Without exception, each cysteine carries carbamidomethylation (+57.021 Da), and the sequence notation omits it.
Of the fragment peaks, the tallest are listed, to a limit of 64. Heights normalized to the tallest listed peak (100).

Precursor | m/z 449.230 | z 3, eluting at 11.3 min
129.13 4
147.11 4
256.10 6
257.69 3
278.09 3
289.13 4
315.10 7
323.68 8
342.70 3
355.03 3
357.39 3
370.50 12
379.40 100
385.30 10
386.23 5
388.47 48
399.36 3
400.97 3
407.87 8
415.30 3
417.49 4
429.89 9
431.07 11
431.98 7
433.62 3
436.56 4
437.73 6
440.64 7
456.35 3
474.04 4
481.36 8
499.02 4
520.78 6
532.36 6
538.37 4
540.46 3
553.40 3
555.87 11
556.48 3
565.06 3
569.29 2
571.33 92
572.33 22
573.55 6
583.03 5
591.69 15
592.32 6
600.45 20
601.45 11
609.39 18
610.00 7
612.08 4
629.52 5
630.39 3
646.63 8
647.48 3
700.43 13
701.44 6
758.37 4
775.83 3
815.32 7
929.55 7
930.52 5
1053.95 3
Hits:
  RVEADENDKAAK (0.99)
Modified residues: none | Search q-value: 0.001 | Protein's organism: Trypanosoma brucei | Precursor neutral mass: 1344.668 Da
Fragment matches:
  147.11 y1+
  417.49 y4+
  532.36 y5+
  323.68 y6++
  388.47 y7++
  481.36 y9++
  385.30 b3+
  456.35 b4+
  571.33 b5+
  700.43 b6+
  407.87 b7++
  929.55 b8+
  600.45 b11++
  379.40 y7-H2O++
  553.40 b5-H2O+
  555.87 b10-H2O++
  357.39 a3+
  591.69 b11-H2O++ or b11-NH3++
  572.33 b5+ M+1
  701.44 b6+ M+1
  930.52 b8+ M+1

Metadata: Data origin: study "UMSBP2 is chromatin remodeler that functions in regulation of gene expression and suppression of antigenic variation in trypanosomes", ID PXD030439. Organism: Trypanosoma brucei. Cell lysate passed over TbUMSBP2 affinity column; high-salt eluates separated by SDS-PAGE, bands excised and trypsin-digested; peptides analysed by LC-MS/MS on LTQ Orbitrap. For digestion, trypsin was used. Instrument and fragmentation method: LTQ Orbitrap, CID. Fragment m/z values are accurate only to about 0.5.